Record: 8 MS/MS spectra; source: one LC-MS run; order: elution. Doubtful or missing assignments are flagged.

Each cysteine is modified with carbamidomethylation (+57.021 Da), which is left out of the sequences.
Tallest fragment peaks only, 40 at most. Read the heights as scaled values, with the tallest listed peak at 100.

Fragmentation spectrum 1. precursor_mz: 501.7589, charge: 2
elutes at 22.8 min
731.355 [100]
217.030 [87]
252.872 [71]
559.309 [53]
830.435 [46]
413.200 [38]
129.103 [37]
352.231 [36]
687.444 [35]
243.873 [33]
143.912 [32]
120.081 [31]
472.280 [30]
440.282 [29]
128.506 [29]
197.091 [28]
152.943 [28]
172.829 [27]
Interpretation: ATVGDSPLDK
Conf.: high, 90%
Interpreted peaks: 472.28 [y4], 559.31 [y5], 731.36 [y7], 830.44 [y8], 129.10 [y1-18], 413.20 [int. DSPL]

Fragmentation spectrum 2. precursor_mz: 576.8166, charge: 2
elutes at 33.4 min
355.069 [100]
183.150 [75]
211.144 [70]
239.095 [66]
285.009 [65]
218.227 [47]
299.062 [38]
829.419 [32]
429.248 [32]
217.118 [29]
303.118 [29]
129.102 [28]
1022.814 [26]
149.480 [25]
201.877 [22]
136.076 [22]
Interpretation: PLISPESPANK
Conf.: moderate, 80%
Interpreted peaks: 429.25 [y4], 829.42 [y8], 211.14 [b2], 129.10 [y1-18], 183.15 [a2]

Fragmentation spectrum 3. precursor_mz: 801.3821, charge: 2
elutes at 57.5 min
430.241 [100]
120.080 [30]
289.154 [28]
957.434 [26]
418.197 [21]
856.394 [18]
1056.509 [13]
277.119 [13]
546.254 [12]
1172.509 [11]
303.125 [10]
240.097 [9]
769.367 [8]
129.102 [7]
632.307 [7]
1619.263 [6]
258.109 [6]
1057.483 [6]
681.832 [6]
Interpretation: [Formyl]-IFEQVTSHSDPASR
Conf.: high, 85%
Interpreted peaks: 430.24 [y4], 632.31 [y6], 769.37 [y7], 856.39 [y8], 957.43 [y9], 1056.51 [y10], 289.15 [b2], 418.20 [b3], 546.25 [b4], 1057.48 [b9], 1172.51 [b10], 240.10 [int. EQ-18], 258.11 [int. EQ], 277.12 [int. FE], 120.08 [immonium F]

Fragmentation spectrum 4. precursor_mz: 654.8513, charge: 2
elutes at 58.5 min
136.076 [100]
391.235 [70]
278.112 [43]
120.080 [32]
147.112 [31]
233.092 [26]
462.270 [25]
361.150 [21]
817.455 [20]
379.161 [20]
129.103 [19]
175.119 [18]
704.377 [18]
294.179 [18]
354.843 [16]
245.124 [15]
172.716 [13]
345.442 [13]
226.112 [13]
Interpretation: YNTIINQAPFK
Conf.: very high, 99%
Interpreted peaks: 147.11 [y1], 294.18 [y2], 391.24 [y3], 462.27 [y4], 704.38 [y6], 817.46 [y7], 278.11 [b2], 379.16 [b3], 129.10 [y1-18], 361.15 [b3-18], 120.08 [immonium F], 136.08 [immonium Y]

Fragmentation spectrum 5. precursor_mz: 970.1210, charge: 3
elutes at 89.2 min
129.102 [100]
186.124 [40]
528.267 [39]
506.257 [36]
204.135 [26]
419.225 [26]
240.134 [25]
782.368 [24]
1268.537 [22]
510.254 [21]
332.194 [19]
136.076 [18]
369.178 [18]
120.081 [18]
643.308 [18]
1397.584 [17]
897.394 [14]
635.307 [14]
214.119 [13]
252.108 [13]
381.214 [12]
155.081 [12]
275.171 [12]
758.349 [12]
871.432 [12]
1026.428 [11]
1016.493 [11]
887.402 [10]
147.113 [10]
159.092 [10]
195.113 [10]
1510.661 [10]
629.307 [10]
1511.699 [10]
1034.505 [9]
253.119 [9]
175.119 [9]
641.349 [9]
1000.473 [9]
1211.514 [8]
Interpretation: [Formyl]-LEKEIETYHNLLEGGQEDFESSGAGK
Conf.: high, 90%
Interpreted peaks: 147.11 [y1], 204.14 [y2], 275.17 [y3], 332.19 [y4], 419.23 [y5], 506.26 [y6], 635.31 [y7], 782.37 [y8], 897.39 [y9], 1026.43 [y10], 1211.51 [y12], 1268.54 [y13], 1397.58 [y14], 1510.66 [y15], 528.27 [b4], 641.35 [b5], 871.43 [b7], 1034.51 [b8], 643.31 [b10^2], 129.10 [y1-18], 186.12 [y2-18], 253.12 [b2-18], 381.21 [b3-18], 510.25 [b4-18], 1016.49 [b8-18], 252.11 [int. HN], 120.08 [immonium F], 136.08 [immonium Y]

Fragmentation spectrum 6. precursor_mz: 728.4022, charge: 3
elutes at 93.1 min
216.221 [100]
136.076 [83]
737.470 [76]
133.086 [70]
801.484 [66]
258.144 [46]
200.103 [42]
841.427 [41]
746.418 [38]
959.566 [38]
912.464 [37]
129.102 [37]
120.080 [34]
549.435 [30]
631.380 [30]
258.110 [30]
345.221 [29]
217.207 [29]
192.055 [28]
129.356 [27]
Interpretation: VPESLSDIAAQLSAGITAAIQK
Conf.: low, 60%
Interpreted peaks: 631.38 [y6], 801.48 [y8], 959.57 [y10], 841.43 [b8], 912.46 [b9], 129.10 [y1-18], 258.14 [y2-17]

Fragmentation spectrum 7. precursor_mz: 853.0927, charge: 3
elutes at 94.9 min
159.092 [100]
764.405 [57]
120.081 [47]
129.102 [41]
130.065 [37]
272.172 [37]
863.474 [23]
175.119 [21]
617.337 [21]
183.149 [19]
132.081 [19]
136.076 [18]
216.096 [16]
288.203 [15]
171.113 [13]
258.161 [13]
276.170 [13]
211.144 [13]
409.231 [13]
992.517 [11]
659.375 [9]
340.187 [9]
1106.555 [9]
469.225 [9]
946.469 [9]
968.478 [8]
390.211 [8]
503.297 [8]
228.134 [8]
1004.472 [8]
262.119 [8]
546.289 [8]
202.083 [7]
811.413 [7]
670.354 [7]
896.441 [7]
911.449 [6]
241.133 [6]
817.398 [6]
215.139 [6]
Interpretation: FKPLEETTLEDFNEVFNLNTR isolated at M+1
Conf.: high, 90%
Interpreted peaks: 175.12 [y1], 390.21 [y3], 503.30 [y4], 617.34 [y5], 764.41 [y6], 863.47 [y7], 992.52 [y8], 1106.56 [y9], 276.17 [b2], 258.16 [b2-18], 340.19 [int. PLE], 120.08 [immonium F]

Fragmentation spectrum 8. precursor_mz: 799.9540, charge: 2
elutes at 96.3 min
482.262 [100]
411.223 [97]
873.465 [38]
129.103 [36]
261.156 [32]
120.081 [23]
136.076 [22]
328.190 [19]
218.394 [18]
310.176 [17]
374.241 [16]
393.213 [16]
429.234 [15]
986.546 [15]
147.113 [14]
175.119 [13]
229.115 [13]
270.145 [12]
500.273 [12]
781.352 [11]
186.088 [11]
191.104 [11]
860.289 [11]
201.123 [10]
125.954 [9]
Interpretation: [Formyl]-ISVTALIGVDDLLNK
Conf.: high, 85%
Interpreted peaks: 147.11 [y1], 261.16 [y2], 374.24 [y3], 873.47 [y8], 986.55 [y9], 229.12 [b2], 328.19 [b3], 429.23 [b4], 500.27 [b5], 129.10 [y1-18], 310.18 [b3-18], 411.22 [b4-18], 482.26 [b5-18], 201.12 [a2]

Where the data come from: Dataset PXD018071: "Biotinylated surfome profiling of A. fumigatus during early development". The sample is from Aspergillus fumigatus CEA10. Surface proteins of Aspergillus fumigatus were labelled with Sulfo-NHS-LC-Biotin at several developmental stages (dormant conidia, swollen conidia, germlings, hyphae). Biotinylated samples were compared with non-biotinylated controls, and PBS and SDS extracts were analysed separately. Experimental condition: strain: CEA10; extract: SDS buffer extract. The proteins underwent trypsin digestion. MS used: Q Exactive HF.